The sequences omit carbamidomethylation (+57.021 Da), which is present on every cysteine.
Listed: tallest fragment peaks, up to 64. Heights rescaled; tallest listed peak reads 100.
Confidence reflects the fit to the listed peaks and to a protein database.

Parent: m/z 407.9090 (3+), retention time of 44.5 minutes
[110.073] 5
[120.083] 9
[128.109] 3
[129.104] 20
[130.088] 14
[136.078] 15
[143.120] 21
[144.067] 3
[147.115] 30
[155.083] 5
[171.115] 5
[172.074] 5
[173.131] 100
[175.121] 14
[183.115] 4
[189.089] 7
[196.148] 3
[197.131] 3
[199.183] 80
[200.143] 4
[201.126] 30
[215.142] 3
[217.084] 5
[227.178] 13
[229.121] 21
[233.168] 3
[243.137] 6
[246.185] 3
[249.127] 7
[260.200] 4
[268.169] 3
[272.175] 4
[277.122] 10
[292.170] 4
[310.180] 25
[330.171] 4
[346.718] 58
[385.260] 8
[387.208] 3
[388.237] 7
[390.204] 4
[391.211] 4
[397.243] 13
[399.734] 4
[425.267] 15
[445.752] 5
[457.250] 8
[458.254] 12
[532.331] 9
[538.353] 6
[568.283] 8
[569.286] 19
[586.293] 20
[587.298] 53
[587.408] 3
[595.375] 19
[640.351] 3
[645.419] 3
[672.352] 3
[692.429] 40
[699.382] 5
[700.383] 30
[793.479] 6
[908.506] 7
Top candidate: SLIDTPGIIHR
Confidence: confident
Next best: nothing close
Modified residues: none
Molecular formula: C54H92N16O16
Precursor mass error: +14.3 ppm
Matched intensity: 39%
Bond coverage: 8 of 10
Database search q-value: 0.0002
From protein: Ribosome biogenesis GTPase YqeH (yqeH, A0AAW9JXT8)
Fragment annotation: a2 at 173.13, y6(2+) at 346.72, y6 at 692.43, b2 at 201.13, y5 at 595.38, y3 at 425.27, y1 at 175.12, y7(2+) at 397.24, y7-H2O(2+) at 388.24, y8 at 908.51, y7 at 793.48, y4 at 538.35, y8-H2O(2+) at 445.75, imm(H) at 110.07, internal-IDT at 330.17, b2-H2O at 183.12, internal-PGI at 268.17

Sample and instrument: Sample conditions: material: bacterial cells; medium: meat simulation medium; time: exponential growth phase. Proteins were proteolysed with trypsin. Instrument: Q Exactive HF-X; fragmentation: HCD.